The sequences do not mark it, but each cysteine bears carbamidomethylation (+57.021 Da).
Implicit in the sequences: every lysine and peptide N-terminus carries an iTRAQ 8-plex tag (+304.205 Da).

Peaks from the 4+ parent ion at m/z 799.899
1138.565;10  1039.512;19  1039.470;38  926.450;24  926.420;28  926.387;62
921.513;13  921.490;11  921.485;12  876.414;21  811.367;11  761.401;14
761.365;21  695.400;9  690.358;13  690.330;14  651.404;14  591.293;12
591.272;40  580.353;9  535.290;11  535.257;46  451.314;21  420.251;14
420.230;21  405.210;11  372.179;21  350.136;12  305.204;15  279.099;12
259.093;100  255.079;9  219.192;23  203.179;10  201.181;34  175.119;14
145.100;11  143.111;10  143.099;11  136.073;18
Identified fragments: y1 at 175.12, y3 at 405.21, y5 at 591.27, y6 at 690.33, y7 at 761.37, y8 at 876.41, y21+++ at 926.45, b2 at 535.26, b4 at 811.37, b5 at 926.42, b6 at 1039.47, int(YDA) at 350.14, int(KFD) at 695.40, int(PEKFD) at 921.49, imm(Y) at 136.07
Best hit: DN(deam)FEDLPEKFDVVYDAVGETER
Confidence: 99%
Close rivals: -
Modified residues: deamidation on N2
Elemental formula: C128[13C]14H214N32[15N]2O49
Backbone bonds with an ion: 11 of 21
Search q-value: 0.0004
Neutral mass: 3195.567 Da
Order not fixed by the main ion series: F3-E4, P7-Y14, G18-E19, T20-E21

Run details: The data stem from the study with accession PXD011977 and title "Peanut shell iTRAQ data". Sample source (organism): Arachis hypogaea. The sample: run type: fraction series; material: shell; extract: high-pH reversed-phase peptide fraction; itraq channels: mixed treatment conditions. For digestion, trypsin was used. The instrument was TripleTOF 5600.